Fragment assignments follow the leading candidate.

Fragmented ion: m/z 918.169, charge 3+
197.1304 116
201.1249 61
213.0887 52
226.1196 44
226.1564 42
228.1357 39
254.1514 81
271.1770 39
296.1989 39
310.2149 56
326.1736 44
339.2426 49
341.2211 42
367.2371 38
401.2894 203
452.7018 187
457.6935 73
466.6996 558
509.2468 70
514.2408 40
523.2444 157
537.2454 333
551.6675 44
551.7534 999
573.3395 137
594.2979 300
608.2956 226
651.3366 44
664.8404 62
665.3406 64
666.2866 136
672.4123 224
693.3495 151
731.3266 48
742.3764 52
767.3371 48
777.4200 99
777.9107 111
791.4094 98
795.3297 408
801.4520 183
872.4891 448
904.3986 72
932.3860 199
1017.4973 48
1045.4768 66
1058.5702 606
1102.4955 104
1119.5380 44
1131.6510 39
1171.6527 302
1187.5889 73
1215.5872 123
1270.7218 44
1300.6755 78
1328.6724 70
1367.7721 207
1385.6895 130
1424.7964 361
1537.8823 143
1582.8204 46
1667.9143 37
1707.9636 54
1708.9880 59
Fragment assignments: [(401.2894, "y3"), (573.3395, "y5"), (672.4123, "y6"), (801.4520, "y7"), (872.4891, "y8"), (1058.5702, "y9"), (1171.6527, "y10"), (1270.7218, "y11"), (1367.7721, "y12"), (1424.7964, "y13"), (1537.8823, "y14"), (537.2454, "b5"), (666.2866, "b6"), (795.3297, "b7"), (932.3860, "b8"), (466.6996, "b8²⁺"), (1045.4768, "b9"), (523.2444, "b9²⁺"), (1102.4955, "b10"), (551.7534, "b10²⁺"), (1215.5872, "b11"), (608.2956, "b11²⁺"), (1328.6724, "b12"), (664.8404, "b12²⁺"), (1385.6895, "b13"), (693.3495, "b13²⁺"), (791.4094, "b15²⁺"), (271.1770, "y2-NH3"), (457.6935, "b8-H2O²⁺"), (514.2408, "b9-H2O²⁺"), (509.2468, "a5"), (767.3371, "a7"), (904.3986, "a8"), (1187.5889, "a11"), (1300.6755, "a12"), (197.1304, "int. PV"), (213.0887, "int. PD"), (254.1514, "int. GPV"), (310.2149, "int. PVI"), (341.2211, "int. GILG"), (367.2371, "int. LGPV"), (665.3406, "b12²⁺ iso1")]
Candidates:
- (-17.03)-QRGPDEEHLGILGPVIWAEVGDIIR (99%)
Elemental formula: C124H194N34O37
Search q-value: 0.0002
Organism: Rattus norvegicus

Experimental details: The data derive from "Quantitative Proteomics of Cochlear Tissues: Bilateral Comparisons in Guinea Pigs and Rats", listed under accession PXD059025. The study covers Rattus norvegicus and Cavia porcellus. Experimental condition: run type: fraction series; material: cochlea (whole tissue); health: healthy; extract: SDS-PAGE in-gel trypsin digest; fraction: gel slice 2. For digestion, trypsin was used. Data were collected with HCD fragmentation on Q Exactive.